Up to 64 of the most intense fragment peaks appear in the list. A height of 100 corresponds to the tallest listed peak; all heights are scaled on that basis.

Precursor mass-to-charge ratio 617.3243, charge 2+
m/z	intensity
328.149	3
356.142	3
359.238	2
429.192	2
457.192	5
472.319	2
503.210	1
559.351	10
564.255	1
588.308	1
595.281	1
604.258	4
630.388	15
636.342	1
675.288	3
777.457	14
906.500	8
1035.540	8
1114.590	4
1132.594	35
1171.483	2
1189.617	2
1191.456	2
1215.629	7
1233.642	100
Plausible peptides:
* TPEEFASIALR (prob. 99%)
Mods: none
Calculated mass: 1232.6401 Da
Explained intensity: 92%
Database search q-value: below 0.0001
Protein's organism: Akkermansia muciniphila
Precursor neutral mass: 1232.634 Da
Ion assignments: precursor = 1233.642; y10 = 1132.594; y6 = 630.388; y7 = 777.457; y5 = 559.351; y9 = 1035.540; y8 = 906.500; b4 = 457.192; y10-H2O = 1114.590; b5 = 604.258; b3 = 328.149; b6 = 675.288; int. PEE = 356.142; y3 = 359.238; y4 = 472.319; a4 = 429.192; int. PEEF = 503.210

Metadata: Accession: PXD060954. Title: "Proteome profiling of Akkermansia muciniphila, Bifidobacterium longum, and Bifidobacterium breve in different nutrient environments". Taxon: Akkermansia muciniphila ATCC BAA-835. The sample: strain: ATCC BAA-835; treatment: monoculture; medium: BHI base medium; material: cell pellet; time: 24 h. Enzyme used for proteolysis: trypsin. Instrument = timsTOF Pro.